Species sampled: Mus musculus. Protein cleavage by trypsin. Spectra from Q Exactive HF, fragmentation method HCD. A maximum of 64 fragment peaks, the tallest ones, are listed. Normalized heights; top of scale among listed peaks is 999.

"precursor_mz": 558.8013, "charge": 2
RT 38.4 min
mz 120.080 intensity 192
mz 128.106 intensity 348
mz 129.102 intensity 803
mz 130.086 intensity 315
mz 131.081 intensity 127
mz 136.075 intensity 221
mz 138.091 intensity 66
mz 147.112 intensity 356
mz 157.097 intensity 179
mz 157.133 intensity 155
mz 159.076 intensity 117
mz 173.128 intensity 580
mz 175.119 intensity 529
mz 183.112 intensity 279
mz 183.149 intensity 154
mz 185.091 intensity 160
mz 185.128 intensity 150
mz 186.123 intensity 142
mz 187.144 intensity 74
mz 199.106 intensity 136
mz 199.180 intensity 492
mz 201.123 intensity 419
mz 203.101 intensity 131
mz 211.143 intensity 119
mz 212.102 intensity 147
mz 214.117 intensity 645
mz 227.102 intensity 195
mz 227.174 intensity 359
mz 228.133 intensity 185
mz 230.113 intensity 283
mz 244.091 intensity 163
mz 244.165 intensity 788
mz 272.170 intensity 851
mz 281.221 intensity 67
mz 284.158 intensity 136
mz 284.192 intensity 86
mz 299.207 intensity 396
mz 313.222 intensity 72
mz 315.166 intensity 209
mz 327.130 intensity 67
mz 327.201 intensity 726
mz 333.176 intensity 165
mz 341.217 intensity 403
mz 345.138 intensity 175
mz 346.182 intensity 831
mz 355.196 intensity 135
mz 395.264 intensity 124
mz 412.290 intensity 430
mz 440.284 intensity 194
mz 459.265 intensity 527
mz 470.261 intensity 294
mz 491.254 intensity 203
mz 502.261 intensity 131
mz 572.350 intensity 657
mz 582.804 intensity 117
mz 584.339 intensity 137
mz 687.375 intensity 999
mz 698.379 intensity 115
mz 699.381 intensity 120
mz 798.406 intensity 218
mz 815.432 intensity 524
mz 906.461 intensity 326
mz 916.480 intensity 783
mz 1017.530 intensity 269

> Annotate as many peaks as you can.
173.128 a2; 175.119 y1; 183.112 b2-H2O; 201.123 b2; 284.158 b3-H2O; 327.130 int(TQD-H2O); 345.138 int(TQD); 346.182 y3; 459.265 y4; 470.261 int(QDLI); 572.350 y5; 687.375 y6; 798.406 y7-NH3; 815.432 y7; 916.480 y8; 1017.530 y9

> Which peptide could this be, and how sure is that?
VTTQDLIGNR [0.99]

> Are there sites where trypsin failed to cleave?
No site was missed.

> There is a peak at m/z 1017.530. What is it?
The peak at m/z 1017.530 is assigned to y9, which represents the last 9 residues (TTQDLIGNR), charge 1+.